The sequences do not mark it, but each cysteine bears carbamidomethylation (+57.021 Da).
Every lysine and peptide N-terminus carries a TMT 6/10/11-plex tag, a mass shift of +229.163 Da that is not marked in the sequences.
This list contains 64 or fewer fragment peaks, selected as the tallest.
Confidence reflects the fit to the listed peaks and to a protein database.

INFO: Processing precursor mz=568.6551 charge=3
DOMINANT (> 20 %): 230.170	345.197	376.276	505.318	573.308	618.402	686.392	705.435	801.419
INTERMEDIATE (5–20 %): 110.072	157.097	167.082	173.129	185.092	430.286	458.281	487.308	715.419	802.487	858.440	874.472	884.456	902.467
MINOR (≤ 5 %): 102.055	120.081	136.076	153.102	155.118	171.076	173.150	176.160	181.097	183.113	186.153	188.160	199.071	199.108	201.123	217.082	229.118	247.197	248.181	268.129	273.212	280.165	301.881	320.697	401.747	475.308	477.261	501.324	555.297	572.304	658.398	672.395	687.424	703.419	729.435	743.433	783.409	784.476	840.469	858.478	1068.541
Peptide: DLDLDTPSIEK (confident)
PTMs: only the fixed ones
Bond coverage: 10 of 10
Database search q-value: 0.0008
From protein: Ryanodine receptor 2 (Ryr2, E9Q401)
Organism: Mus musculus
Observed mass: 1702.943 Da
Residues whose order the peaks leave open: none
Fragment annotation: 102.055 imm(E) | 157.097 int(PS-CO) | 167.082 int(PS-H2O) | 173.129 int(SI-CO) | 181.097 int(TP-H2O) | 183.113 int(SI-H2O) | 185.092 int(PS) | 199.071 int(DT-H2O) | 199.108 int(TP) | 201.123 int(SI) | 217.082 int(DT) | 229.118 int(LD) | 230.170 intact tag | 345.197 b(1) | 376.276 y(1) | 401.747 y(5)++ | 430.286 a(2) | 458.281 b(2) | 487.308 y(2)-H2O | 505.318 y(2) | 555.297 b(3)-H2O | 573.308 b(3) | 618.402 y(3) | 658.398 a(4) | 686.392 b(4) | 687.424 y(4)-H2O | 705.435 y(4) | 783.409 b(5)-H2O | 784.476 y(5)-H2O | 801.419 b(5) | 802.487 y(5) | 874.472 a(6) | 884.456 b(6)-H2O | 902.467 b(6) | 1068.541 b(8)-H2O

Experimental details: Taxonomy: Mus musculus. Recorded for this sample: material: heart; mixed conditions: sexes and strains or genotypes in one TMT set; fraction: 3. The sample was digested using trypsin. Setup: Q Exactive HF, HCD.